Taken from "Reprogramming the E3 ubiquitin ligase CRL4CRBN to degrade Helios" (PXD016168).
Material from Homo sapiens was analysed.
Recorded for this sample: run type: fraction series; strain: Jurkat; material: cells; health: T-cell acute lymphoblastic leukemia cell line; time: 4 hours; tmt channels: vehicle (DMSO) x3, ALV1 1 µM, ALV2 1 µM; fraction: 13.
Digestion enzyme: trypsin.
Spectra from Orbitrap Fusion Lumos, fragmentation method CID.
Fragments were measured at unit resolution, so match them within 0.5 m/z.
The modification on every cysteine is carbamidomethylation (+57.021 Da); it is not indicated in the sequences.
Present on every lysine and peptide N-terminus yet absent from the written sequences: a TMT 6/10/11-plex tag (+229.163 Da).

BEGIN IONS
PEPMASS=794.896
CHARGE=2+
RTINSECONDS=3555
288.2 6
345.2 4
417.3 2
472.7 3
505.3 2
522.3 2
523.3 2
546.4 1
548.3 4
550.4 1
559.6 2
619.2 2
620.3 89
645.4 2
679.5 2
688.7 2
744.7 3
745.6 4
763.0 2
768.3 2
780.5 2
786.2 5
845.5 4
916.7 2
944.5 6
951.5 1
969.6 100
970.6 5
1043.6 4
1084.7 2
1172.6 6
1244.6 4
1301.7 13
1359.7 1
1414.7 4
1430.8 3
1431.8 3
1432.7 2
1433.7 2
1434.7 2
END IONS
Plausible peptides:
1) DCDPQVVEEIR | very strong, 99%
Modifications: only the fixed ones; Molecular formula: C63[13C]4H110N17[15N]O24S; Explained intensity: 84%; Bond coverage: 9 of 10; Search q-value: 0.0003; Protein: Meiotic nuclear division protein 1 homolog (MND1, Q9BWT6); Organism: Homo sapiens; Observed mass: 1587.777 Da; Residues the ladder does not order: P4-Q5
Marked peaks: 288.2 is y2 | 345.2 is b1 | 417.3 is y3 | 505.3 is b2 | 546.4 is y4 | 620.3 is b3 | 645.4 is y5 | 786.2 is precursor-H2O 2+ | 845.5 is b5 | 944.5 is b6 | 969.6 is y8 | 970.6 is y8 isotope | 1043.6 is b7 | 1084.7 is y9 | 1172.6 is b8 | 1244.6 is y10 | 1301.7 is b9 | 1414.7 is b10